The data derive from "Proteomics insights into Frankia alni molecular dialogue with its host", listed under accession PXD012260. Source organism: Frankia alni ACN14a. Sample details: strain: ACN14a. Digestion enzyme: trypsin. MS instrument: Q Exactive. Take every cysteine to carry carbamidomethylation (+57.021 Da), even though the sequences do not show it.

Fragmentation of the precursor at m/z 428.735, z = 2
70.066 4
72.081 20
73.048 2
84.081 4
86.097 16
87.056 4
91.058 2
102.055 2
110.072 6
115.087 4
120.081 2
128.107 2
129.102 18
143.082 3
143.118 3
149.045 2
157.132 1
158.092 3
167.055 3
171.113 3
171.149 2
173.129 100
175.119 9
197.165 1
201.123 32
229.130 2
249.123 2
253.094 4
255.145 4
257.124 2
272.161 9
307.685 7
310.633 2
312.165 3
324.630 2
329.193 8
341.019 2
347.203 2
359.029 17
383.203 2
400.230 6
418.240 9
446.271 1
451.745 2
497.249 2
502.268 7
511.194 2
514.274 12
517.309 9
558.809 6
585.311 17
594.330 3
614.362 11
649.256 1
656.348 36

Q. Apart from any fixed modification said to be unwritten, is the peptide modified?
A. No, there is none to report.

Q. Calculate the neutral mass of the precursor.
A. 855.455 Da, obtained as 2 × (m/z − 1.00728).

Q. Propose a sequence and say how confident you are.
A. SLAANAGPR
Est. probability: 99%

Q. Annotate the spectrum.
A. 70.066 P immonium, 86.097 L/I immonium, 87.056 N immonium, 115.087 internal AA-CO, 143.082 internal AA, 158.092 y1-NH3, 173.129 a2, 175.119 y1, 201.123 b2, 255.145 y2-NH3, 257.124 internal AAN, 272.161 b3, 312.165 y3-NH3, 329.193 y3, 383.203 y4-NH3, 400.230 y4, 497.249 y5-NH3, 514.274 y5, 656.348 y7

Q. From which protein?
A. DUF3105 domain-containing protein (FRAAL1258, Q0RRA1), residues 157 to 165.

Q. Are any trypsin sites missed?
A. None.